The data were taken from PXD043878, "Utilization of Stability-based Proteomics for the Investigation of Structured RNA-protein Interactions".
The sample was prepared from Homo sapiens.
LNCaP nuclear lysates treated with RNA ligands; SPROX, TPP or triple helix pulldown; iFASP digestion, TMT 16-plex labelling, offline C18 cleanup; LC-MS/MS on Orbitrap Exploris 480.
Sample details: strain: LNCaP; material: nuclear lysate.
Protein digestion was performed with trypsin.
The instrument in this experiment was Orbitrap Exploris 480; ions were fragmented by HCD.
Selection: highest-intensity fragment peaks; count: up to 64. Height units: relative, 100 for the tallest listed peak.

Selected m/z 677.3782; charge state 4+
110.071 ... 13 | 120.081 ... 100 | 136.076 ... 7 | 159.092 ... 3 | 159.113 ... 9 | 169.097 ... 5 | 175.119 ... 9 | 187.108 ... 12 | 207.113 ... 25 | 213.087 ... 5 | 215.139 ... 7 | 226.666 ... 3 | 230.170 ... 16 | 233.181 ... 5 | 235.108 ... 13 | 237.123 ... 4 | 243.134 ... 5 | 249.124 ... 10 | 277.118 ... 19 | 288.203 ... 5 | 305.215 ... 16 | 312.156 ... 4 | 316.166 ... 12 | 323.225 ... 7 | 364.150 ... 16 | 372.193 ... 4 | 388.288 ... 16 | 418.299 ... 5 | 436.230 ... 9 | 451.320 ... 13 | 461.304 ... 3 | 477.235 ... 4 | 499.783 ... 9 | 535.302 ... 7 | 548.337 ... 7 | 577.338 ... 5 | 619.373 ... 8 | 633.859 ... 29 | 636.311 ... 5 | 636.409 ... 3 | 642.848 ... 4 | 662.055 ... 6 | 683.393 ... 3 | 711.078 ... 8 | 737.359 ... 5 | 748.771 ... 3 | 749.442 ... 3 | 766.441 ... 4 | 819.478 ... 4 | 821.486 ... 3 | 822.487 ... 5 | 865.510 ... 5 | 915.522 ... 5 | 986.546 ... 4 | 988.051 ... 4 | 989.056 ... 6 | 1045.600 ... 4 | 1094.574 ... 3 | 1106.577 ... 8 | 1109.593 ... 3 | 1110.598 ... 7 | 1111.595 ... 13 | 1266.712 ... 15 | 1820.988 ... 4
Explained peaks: {"120.081": "immonium F", "633.859": "y8²⁺", "364.150": "internal-SFE", "305.215": "cleaved tag", "1266.712": "y8", "187.108": "b2", "316.166": "b3-H2O", "175.119": "y1", "159.113": "a2", "436.230": "y3", "711.078": "y13³⁺", "619.373": "internal-ADK[TMTpro]", "662.055": "y12³⁺", "737.359": "y6", "636.311": "y5", "169.097": "b2-H2O", "477.235": "internal-SFEL", "766.441": "internal-FADK[TMTpro]", "748.771": "y14³⁺", "683.393": "y9²⁺"}
Best match: VSFELFADK[TMTpro]VPK[TMTpro]TAENFR (confidence 0.99)
Monoisotopic mass: 2705.5038 Da | Precursor error: -7.4 ppm | Backbone bonds with an ion: 10 of 17 | From protein: Peptidyl-prolyl cis-trans isomerase A (PPIA, P62937) | Protein positions: 20-37 | Neutral mass: 2705.484 Da | Stretches of unproven order: V1-S2, F3-E4, A7-K9, P11-K12, A14-E15, N16-F17